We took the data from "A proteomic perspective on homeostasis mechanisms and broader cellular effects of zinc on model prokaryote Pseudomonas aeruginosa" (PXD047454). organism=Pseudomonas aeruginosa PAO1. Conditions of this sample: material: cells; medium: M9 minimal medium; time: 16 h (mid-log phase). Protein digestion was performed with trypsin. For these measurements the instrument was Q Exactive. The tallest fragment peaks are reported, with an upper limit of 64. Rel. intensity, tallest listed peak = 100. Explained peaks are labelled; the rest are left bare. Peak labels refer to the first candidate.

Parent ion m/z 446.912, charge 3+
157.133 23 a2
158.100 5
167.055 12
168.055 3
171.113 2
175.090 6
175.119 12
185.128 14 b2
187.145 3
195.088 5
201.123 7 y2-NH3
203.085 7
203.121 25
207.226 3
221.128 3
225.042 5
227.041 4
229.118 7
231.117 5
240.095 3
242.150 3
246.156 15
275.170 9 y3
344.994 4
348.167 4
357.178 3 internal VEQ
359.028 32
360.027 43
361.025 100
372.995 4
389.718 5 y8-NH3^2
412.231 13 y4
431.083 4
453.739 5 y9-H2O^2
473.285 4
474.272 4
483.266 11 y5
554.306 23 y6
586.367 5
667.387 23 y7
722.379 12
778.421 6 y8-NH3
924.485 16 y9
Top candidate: LAMVEQLAAHGAK
Reliability: 99%
Also possible: -
PTMs: none | Theoretical neutral mass: 1337.7126 Da | Share of listed intensity explained: 31% | Bond coverage: 7 of 12 | Protein match: Aspartate aminotransferase (aspC, P72173) | Stretches of unproven order: L1-A2, M3-V4, E5-Q6, G11-K13